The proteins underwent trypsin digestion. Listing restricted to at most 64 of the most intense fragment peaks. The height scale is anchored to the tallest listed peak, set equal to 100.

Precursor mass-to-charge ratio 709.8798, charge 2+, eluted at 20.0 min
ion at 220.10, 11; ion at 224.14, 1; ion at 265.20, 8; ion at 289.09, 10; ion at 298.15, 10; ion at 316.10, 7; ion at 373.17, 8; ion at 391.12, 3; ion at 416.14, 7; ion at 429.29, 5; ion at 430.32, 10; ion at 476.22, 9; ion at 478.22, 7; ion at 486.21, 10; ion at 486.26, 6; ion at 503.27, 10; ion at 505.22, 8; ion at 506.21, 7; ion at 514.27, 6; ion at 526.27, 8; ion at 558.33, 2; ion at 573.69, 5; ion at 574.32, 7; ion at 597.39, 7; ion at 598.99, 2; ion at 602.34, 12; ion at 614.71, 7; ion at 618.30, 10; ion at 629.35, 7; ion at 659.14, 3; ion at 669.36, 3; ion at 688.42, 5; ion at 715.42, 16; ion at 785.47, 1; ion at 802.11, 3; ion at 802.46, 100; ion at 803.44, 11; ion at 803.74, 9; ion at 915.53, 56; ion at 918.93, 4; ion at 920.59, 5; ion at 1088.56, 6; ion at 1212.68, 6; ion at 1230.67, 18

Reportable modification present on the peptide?
No.

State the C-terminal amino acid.
K, that is, lysine.

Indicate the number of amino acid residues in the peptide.
Its length is 13 residues.

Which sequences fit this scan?
GMDSLLSIVQMPK, probability 99%

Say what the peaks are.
{"486.21": "b5-18", "503.27": "y4", "558.33": "y10^2+", "602.34": "y5", "715.42": "y6", "802.46": "y7", "915.53": "y8", "1212.68": "y11-18", "1230.67": "y11"}

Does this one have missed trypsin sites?
Missed sites: 0.

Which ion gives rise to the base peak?
Ion y7 is the peak at m/z 802.46: the last 7 residues (SIVQMPK), charge 1+.

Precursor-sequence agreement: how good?
A theoretical m/z of 709.8727 puts the error at +10.0 ppm.

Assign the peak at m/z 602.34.
The peak at m/z 602.34 belongs to y5, i.e. the last 5 residues (VQMPK), charge 1+.